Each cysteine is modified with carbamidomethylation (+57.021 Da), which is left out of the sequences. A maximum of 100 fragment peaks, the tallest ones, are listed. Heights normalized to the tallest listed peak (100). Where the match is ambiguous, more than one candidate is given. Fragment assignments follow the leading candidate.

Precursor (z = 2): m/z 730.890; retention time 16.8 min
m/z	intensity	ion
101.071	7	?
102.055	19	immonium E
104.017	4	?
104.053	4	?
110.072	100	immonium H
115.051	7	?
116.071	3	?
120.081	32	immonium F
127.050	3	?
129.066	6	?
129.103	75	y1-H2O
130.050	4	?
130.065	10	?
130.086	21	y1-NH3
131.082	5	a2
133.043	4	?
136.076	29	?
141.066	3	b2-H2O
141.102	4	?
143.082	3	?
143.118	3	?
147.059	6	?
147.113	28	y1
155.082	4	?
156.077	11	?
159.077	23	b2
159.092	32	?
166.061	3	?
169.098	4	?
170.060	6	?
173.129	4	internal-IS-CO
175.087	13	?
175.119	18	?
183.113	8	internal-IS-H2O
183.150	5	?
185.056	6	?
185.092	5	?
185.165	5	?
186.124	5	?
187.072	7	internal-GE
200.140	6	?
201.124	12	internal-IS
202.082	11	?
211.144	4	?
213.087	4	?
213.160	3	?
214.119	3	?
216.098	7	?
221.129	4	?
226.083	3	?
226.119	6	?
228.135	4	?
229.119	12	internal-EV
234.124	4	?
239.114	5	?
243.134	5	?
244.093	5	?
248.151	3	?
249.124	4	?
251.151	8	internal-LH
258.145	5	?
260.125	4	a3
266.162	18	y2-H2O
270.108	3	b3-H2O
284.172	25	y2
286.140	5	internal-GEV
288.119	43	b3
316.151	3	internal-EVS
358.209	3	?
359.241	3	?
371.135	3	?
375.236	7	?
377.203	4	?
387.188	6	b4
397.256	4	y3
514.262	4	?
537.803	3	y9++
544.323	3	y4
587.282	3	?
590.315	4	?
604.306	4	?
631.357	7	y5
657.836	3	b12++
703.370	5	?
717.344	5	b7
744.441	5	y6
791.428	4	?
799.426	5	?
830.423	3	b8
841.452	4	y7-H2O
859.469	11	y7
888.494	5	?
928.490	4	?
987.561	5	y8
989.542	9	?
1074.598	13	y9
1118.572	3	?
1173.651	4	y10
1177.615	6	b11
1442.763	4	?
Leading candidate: TGEVSKDISFLHK - 99%
Molecular formula: C65H105N17O21
Share of listed intensity explained: 59%
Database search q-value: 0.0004
Stretches of unproven order: T1-G2

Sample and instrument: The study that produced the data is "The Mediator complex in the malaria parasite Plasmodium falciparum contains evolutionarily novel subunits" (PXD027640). The sample comes from Plasmodium falciparum 3D7. Conditions of this sample: strain: 3D7; genotype: PfMed31 HA-tagged; treatment: bait: PfMed31-HA. The protease used was trypsin. The instrument in this experiment was Q Exactive.